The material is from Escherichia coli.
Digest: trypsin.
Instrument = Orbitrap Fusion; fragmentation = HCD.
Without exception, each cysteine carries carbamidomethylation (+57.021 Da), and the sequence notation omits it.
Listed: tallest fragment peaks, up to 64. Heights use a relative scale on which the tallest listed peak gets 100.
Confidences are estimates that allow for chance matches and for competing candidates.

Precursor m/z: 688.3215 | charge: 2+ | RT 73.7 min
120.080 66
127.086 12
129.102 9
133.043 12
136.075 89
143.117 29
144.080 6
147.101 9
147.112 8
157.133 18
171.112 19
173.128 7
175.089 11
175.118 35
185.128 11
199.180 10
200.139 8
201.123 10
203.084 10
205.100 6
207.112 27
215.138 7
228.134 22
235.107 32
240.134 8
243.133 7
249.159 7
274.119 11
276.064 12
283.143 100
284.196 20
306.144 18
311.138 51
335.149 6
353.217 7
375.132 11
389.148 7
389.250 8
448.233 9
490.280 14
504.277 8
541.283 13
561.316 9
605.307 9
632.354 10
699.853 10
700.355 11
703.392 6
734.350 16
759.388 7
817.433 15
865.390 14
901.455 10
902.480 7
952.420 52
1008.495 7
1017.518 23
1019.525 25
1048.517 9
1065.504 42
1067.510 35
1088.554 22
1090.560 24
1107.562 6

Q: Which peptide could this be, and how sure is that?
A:
#1 FYLSMEDALMR (confident)

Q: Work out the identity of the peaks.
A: 120.08 is immonium F | 136.08 is immonium Y | 157.13 is int. AL-CO | 173.13 is int. LS-CO | 175.12 is y1 | 185.13 is int. AL | 201.12 is int. LS | 283.14 is a2 | 311.14 is b2 | 490.28 is y4 | 605.31 is y5 | 734.35 is y6 | 865.39 is y7 | 952.42 is y8 | 1065.50 is y9